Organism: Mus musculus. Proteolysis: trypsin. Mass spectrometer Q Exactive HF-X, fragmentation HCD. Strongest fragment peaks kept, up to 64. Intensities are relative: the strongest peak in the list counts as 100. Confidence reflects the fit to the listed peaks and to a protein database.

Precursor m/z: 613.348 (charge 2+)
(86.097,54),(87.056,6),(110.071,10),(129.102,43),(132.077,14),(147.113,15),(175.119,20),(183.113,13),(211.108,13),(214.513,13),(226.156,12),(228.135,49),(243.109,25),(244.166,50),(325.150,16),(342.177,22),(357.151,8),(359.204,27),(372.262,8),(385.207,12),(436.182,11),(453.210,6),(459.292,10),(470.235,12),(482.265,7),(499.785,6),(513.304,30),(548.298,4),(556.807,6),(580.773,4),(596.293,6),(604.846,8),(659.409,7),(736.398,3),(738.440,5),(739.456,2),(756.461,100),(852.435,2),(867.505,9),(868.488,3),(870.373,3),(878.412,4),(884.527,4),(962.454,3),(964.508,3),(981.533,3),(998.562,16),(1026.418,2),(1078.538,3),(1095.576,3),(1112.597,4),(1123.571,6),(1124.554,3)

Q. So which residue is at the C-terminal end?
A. K (lysine).

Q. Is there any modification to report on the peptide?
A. No modification to report.

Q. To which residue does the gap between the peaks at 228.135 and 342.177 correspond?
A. Spacing 114.042 -> asparagine (N), residue mass 114.043.

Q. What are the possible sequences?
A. LNNQPSLSKPK [very high, 99%]

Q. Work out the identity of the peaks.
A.
immonium L/I 86.10
immonium N 87.06
y1-H2O 129.10
y1 147.11
b2-NH3 211.11
y2-H2O 226.16
b2 228.14
internal NQ 243.11
y2 244.17
b3-NH3 325.15
b3 342.18
internal NNQ 357.15
y3 372.26
internal PSLS 385.21
b4-NH3 453.21
y4 459.29
b4 470.24
y9++ 499.79
internal PSLSK 513.30
y10-NH3++ 548.30
y10++ 556.81
y6 659.41
y7 756.46
y8 884.53
y9-NH3 981.53
y9 998.56
y10-NH3 1095.58
y10 1112.60

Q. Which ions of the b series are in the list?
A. b2, b3 and b4.

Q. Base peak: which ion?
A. Peak at m/z 756.461, assigned y7: the last 7 residues (PSLSKPK), charge 1+.